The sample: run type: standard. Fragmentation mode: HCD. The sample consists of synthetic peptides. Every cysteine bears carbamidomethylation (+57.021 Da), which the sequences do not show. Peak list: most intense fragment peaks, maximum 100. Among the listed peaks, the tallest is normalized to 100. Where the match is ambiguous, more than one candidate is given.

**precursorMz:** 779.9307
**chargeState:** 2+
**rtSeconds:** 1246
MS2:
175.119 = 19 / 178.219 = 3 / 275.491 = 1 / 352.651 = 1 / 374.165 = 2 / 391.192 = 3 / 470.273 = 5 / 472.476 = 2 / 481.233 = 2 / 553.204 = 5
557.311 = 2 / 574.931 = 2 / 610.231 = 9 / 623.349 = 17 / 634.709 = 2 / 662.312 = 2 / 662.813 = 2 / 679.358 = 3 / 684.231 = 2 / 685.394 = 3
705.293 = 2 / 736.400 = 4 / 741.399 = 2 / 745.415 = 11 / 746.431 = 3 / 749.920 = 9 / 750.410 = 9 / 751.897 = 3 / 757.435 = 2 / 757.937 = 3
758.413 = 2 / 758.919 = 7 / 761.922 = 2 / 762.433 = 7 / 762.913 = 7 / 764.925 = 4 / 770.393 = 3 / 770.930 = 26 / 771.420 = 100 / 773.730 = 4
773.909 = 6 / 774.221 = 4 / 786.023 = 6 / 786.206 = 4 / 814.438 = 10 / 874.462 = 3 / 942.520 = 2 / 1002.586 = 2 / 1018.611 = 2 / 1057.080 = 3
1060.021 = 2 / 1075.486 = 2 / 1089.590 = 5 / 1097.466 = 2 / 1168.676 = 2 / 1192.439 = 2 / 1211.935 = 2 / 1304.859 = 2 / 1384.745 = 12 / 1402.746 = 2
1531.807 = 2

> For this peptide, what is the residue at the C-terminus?
R = arginine.

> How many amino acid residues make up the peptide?
13 residues long.

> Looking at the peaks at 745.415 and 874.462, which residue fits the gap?
The difference is 129.047, which corresponds to glutamate (E), residue mass 129.043.

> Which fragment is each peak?
175.12 -> y1+, 374.17 -> y3-NH3+, 391.19 -> y3+, 470.27 -> b4+, 557.31 -> b5+, 623.35 -> y10++, 679.36 -> y11-NH3++, 685.39 -> b6+, 745.42 -> y6+, 770.93 -> p-H2O++, 771.42 -> p-NH3++, 814.44 -> b7+, 874.46 -> y7+, 1089.59 -> y9+, 1168.68 -> b10+, 1384.75 -> b12+

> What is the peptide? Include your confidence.
ALERSKEQLLSER
How sure: 0.99

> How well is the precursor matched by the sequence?
The calculated m/z comes out at 779.9310, for an error of -0.4 ppm.

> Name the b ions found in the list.
b4, b5, b6, b7, b10 and b12.